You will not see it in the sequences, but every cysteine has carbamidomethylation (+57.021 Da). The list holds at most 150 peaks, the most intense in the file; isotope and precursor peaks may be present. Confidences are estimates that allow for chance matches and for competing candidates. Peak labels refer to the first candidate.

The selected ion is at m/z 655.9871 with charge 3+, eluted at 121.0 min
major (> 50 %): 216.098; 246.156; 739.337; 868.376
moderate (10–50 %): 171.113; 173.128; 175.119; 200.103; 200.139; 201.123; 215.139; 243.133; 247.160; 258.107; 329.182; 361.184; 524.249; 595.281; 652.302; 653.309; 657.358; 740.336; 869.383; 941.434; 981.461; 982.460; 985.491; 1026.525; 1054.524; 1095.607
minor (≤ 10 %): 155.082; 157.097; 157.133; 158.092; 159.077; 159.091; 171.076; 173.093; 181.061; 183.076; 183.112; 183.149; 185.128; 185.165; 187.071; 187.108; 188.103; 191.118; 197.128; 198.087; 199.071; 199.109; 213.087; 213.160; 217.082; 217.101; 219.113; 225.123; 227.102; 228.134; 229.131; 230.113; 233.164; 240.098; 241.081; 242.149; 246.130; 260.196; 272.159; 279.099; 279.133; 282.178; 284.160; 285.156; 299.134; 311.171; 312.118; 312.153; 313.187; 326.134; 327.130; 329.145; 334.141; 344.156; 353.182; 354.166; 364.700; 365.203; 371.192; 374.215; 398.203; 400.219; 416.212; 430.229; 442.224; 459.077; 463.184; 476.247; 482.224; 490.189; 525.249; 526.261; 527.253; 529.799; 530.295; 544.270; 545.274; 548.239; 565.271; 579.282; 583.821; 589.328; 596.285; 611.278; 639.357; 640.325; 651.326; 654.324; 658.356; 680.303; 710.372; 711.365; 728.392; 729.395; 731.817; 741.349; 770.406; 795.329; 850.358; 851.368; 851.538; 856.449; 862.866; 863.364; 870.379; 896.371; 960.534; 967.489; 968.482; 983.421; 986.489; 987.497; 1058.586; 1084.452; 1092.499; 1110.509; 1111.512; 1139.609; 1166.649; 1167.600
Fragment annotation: 175.119 -> y1 +R | 246.156 -> y2 +A | 361.184 -> y3 +D | 524.249 -> y4 +Y | 595.281 -> y5 +A | 652.302 -> y6 +G | 739.337 -> y7 +S | 868.376 -> y8 +E | 981.461 -> y9 +L | 1110.509 -> y10 +E | 216.098 -> b2 +TN | 329.182 -> b3 +I | 416.212 -> b4 +S | 544.270 -> b5 +Q | 728.392 -> b7 +LA | 856.449 -> b8 +Q | 985.491 -> b9 +E | 158.092 -> y1-NH3 | 229.131 -> y2-NH3 | 344.156 -> y3-NH3 | 850.358 -> y8-H2O | 482.224 -> y9-H2O^2+ | 1092.499 -> y10-H2O | 611.278 -> y11-NH3^2+ | 198.087 -> b2-H2O | 199.071 -> b2-NH3 | 311.171 -> b3-H2O | 312.153 -> b3-NH3 | 398.203 -> b4-H2O | 526.261 -> b5-H2O | 640.325 -> b6-NH3 | 711.365 -> b7-NH3 | 967.489 -> b9-H2O | 188.103 -> a2 | 157.133 -> int. LA-CO | 159.077 -> int. DA-CO | 173.128 -> int. IS-CO | 183.112 -> int. IS-H2O | 185.128 -> int. LA | 187.071 -> int. DA | 200.103 -> int. AQ | 200.139 -> int. NI-CO | 201.123 -> int. IS | 215.139 -> int. EL-CO | 217.082 -> int. ES | 225.123 -> int. EL-H2O | 228.134 -> int. NI | 230.113 -> int. QE-CO | 240.098 -> int. QE-H2O | 242.149 -> int. QL | 243.133 -> int. EL | 258.107 -> int. QE | 279.099 -> int. YD | 313.187 -> int. QLA | 329.145 -> int. AQE | 353.182 -> int. QEL-H2O | 371.192 -> int. QEL | 400.219 -> int. SQLA | 217.101 -> b2 isotope | 247.160 -> y2 isotope | 525.249 -> y4 isotope | 545.274 -> b5 isotope | 596.285 -> y5 isotope | 653.309 -> y6 isotope | 729.395 -> b7 isotope | 740.336 -> y7 isotope | 851.368 -> y8-H2O isotope | 869.383 -> y8 isotope | 870.379 -> y8 2nd isotope | 982.460 -> y9 isotope | 986.489 -> b9 isotope | 987.497 -> b9 2nd isotope | 1111.512 -> y10 isotope
Likeliest peptide: TNISQLAQELESGAYDAR
Probability: 0.99
Competing matches: none found
Mods: none
Chemical formula: C82H132N24O32
Monoisotopic mass: 1964.9439 Da
Precursor error: -2.3 ppm
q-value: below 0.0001
Source protein: OmpA domain protein (SPO0055, Q5LWK2)
Precursor neutral mass: 1964.939 Da
Residues whose order the peaks leave open: T1-N2, L6-A7

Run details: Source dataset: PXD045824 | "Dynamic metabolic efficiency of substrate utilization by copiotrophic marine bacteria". Species in the dataset: Alteromonas macleodii and Ruegeria pomeroyi DSS-3. Sample details: strain: DSS-3; material: cells; medium: acetate. The peptides result from digestion with trypsin. Instrument used: Orbitrap Fusion.